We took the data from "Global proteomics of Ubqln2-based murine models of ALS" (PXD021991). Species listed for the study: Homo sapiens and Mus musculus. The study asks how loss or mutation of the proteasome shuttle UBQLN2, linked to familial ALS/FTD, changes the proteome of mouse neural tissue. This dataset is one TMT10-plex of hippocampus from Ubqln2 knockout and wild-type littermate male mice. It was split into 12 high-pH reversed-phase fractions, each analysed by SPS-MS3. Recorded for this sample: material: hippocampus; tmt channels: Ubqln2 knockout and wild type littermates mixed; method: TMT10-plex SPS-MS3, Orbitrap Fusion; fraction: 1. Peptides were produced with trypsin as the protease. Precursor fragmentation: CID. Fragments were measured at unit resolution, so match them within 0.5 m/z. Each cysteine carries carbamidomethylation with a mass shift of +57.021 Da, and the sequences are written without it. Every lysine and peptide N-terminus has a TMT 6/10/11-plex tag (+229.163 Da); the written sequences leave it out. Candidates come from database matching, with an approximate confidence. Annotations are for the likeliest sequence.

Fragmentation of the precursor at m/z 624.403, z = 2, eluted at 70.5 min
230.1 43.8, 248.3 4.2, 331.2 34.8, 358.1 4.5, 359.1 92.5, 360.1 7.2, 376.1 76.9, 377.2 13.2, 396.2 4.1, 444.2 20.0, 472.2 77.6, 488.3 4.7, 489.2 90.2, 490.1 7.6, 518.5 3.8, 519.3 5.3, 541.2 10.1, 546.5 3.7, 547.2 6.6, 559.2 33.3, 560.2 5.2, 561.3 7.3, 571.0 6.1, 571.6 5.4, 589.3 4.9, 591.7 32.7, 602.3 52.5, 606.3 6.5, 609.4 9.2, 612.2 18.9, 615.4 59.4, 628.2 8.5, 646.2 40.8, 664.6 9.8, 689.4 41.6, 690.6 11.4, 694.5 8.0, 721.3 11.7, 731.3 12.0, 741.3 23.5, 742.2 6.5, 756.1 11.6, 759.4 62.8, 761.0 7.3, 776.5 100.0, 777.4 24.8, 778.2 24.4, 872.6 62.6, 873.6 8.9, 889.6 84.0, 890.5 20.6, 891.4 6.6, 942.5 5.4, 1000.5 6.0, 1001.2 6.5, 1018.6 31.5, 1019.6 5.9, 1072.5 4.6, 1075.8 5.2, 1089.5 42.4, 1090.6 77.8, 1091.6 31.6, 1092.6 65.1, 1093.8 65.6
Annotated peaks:
331.2,a1
359.1,b1
360.1,b1+i
376.1,y1
377.2,y1+i
444.2,a2
472.2,b2
489.2,y2
490.1,y2+i
541.2,b3-H2O
559.2,b3
560.2,b3+i
602.3,y3
615.4,p-H2O(2+)
646.2,b4
689.4,y4
690.6,y4+i
731.3,a5
741.3,b5-H2O
742.2,b5-H2O+i
759.4,b5
776.5,y5
777.4,y5+i
872.6,b6
873.6,b6+i
889.6,y6
890.5,y6+i
Proposed peptide: EISSILK (confidence 0.30); or ELSSIIK (confidence 0.30); or ELSSILK (confidence 0.30)
Mass alone cannot separate the I and L versions.
Precursor neutral mass: 1246.791 Da